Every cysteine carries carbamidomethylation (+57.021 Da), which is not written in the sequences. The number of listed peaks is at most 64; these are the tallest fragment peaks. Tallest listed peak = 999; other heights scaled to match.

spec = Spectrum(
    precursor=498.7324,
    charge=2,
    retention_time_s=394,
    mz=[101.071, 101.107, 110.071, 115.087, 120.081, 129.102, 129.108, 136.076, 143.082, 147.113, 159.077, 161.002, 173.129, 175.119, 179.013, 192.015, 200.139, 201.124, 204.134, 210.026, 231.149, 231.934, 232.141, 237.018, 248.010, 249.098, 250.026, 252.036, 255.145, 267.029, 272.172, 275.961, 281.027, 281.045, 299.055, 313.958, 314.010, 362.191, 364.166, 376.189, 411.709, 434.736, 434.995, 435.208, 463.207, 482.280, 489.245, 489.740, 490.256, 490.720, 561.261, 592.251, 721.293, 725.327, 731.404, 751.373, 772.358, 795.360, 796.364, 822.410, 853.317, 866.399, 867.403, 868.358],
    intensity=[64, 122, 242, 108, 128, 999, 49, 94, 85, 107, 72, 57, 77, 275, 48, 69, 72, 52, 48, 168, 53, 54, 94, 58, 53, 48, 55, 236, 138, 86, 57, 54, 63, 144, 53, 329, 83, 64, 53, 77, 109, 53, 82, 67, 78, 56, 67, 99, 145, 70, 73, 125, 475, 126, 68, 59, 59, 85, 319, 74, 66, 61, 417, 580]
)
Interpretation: KFEEQCR (very high, 99%)
Modified residues: only the fixed ones
Elemental formula: C41H65N13O14S
Mass error: +0.8 ppm
Matched intensity: 23%
Bond coverage: 5 of 6
Precursor neutral mass: 995.450 Da
What each peak is: {"y1": 175.119, "y3": 463.207, "y4": 592.251, "y5": 721.293, "y6": 868.358, "a1": 101.107, "imm Q": 101.071, "imm F": 120.081}

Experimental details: Cleaved with trypsin. Which instrument and fragmentation? Orbitrap Exploris 480 and HCD.